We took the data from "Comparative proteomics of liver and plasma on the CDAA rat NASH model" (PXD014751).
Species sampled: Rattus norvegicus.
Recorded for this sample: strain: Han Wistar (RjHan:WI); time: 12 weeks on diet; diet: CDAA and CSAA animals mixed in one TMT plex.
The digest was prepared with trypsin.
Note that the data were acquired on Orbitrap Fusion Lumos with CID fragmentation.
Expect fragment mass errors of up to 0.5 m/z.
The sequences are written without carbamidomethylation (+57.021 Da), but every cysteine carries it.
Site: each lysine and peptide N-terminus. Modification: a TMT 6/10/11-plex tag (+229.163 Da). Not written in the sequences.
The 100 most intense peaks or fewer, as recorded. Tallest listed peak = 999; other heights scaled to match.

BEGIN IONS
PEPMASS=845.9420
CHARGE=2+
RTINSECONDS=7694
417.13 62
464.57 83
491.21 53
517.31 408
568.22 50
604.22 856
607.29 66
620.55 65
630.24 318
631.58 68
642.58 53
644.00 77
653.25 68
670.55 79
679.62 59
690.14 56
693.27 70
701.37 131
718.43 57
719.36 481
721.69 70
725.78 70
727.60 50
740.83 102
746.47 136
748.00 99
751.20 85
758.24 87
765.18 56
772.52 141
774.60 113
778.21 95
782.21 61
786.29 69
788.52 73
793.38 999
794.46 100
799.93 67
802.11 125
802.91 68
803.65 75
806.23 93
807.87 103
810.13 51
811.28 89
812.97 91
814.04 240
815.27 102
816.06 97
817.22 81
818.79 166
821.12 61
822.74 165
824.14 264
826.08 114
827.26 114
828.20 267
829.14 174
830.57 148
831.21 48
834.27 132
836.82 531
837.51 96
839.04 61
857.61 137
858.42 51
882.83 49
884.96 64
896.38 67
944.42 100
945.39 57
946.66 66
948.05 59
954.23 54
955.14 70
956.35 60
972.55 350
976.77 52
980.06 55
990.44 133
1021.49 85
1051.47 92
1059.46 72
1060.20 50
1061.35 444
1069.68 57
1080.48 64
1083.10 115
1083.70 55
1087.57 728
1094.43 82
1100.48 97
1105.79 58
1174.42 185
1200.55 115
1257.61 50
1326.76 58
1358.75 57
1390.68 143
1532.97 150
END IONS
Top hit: ASEIAGVDDLGTTGR
Est. probability: 0.99
Next best: n/a
Modifications: only the fixed ones
Chemical formula: C67[13C]4H120N19[15N]O27
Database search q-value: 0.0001
Taxon: Rattus norvegicus
Termini: one end was not made by the enzyme
Residues the ladder does not order: S2-E3, T13-R15
Marked peaks: 417.13 y4-NH3, 491.21 y5, 517.31 b3, 604.22 y6, 630.24 b4, 701.37 b5, 719.36 y7, 758.24 b6, 834.27 y8, 836.82 precursor-H2O++, 857.61 b7, 858.42 b7 M+1, 972.55 b8, 990.44 y10, 1061.35 y11, 1087.57 b9, 1174.42 y12, 1200.55 b10, 1257.61 b11, 1358.75 b12, 1390.68 y14